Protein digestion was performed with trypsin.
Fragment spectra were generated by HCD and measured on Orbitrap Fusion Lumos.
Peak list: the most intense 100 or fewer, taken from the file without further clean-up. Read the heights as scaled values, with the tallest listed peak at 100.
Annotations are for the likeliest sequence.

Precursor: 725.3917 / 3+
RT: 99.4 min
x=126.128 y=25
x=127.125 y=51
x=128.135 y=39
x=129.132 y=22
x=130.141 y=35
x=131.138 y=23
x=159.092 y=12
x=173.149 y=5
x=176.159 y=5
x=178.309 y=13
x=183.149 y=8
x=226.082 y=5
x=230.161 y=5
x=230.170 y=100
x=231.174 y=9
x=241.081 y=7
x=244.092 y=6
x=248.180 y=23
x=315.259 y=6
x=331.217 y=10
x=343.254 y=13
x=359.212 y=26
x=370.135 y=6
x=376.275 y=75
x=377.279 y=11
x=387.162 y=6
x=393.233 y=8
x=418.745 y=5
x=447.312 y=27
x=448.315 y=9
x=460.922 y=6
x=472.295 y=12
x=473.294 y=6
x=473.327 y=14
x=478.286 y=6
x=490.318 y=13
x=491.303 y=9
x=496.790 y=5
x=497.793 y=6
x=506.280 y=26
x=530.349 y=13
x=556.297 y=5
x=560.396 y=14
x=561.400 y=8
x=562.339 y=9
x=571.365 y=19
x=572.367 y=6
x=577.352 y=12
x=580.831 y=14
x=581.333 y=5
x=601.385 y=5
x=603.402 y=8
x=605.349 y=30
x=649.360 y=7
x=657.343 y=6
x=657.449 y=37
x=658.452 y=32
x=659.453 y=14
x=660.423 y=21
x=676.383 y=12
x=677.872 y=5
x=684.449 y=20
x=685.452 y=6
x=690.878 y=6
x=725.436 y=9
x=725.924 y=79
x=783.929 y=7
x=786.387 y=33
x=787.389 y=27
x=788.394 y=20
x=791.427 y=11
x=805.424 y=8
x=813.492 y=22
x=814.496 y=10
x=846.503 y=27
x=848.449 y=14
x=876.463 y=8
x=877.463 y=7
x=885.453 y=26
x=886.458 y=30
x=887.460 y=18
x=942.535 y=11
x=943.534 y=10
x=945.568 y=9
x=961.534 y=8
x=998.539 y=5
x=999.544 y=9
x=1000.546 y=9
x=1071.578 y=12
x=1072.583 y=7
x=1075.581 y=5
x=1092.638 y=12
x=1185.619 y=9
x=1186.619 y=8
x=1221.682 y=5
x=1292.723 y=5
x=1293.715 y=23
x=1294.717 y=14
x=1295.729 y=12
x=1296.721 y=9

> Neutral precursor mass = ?
2173.153 Da, from (m/z − 1.00728) × 3.

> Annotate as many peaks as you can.
376.275,y1
491.303,y2
562.339,y3
676.383,y4
805.424,y5
876.463,y6
343.254,b1
472.295,b2
571.365,b3
684.449,b4
813.492,b5
942.535,b6
1071.578,b7
1185.619,b8
473.294,y2-H2O
315.259,a1
230.170,whole tag
126.128,reporter
127.125,reporter
128.135,reporter
129.132,reporter
130.141,reporter
131.138,reporter
231.174,whole tag isotope
377.279,y1 isotope
572.367,b3 isotope
685.452,b4 isotope
814.496,b5 isotope
877.463,y6 isotope
943.534,b6 isotope
1072.583,b7 isotope
1186.619,b8 isotope

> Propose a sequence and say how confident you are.
(tmt)-LEVLEEENLAENADK(tmt) (99%)

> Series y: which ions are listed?
y1, y2, y3, y4, y5 and y6.